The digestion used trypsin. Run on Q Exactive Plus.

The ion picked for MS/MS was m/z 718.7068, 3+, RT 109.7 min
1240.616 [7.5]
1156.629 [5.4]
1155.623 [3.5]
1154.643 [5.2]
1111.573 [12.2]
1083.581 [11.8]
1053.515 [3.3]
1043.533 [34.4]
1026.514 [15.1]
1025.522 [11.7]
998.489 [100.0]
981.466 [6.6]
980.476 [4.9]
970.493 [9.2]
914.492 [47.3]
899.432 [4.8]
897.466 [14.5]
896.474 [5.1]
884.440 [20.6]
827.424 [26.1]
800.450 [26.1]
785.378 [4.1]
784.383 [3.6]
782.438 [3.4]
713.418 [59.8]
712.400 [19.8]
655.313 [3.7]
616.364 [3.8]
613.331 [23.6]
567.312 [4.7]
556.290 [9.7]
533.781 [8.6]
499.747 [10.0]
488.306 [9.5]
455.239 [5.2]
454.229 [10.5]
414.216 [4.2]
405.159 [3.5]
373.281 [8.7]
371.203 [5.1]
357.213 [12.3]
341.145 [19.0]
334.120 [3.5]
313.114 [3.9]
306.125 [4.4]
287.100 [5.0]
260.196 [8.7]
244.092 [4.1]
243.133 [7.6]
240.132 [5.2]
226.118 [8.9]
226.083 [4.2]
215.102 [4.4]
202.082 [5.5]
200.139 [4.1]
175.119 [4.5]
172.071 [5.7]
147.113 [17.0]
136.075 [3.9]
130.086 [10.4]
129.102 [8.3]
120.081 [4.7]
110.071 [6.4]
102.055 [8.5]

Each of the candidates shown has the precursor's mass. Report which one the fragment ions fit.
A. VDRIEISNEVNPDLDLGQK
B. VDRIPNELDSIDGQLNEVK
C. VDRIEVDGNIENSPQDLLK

Answer: C
How many b and y ions match? 6 for A, 4 for B and 23 for C.

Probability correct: 99%
Peak annotations:
* 102.06 = Imm-E
* 129.10 = y1-18
* 130.09 = y1-17
* 147.11 = y1
* 172.07 = internal GN
* 202.08 = internal NS
* 215.10 = b2
* 226.08 = internal EN-18
* 226.12 = internal PQ
* 243.13 = internal IE
* 244.09 = internal EN
* 260.20 = y2
* 287.10 = internal DGN
* 341.15 = internal PQD
* 357.21 = y6^2
* 371.20 = b3
* 373.28 = y3
* 414.22 = b7^2
* 454.23 = internal PQDL
* 488.31 = y4
* 499.75 = b9^2
* 556.29 = b10^2
* 567.31 = internal PQDLL
* 613.33 = b5
* 616.36 = y5
* 712.40 = b6
* 713.42 = y6
* 782.44 = y7-18
* 800.45 = y7
* 827.42 = b7
* 884.44 = b8
* 896.47 = y8-18
* 897.47 = y8-17
* 914.49 = y8
* 970.49 = a9
* 980.48 = b9-18
* 981.47 = b9-17
* 998.49 = b9
* 1025.52 = y9-18
* 1026.51 = y9-17
* 1043.53 = y9
* 1083.58 = a10
* 1111.57 = b10
* 1156.63 = y10
* 1240.62 = b11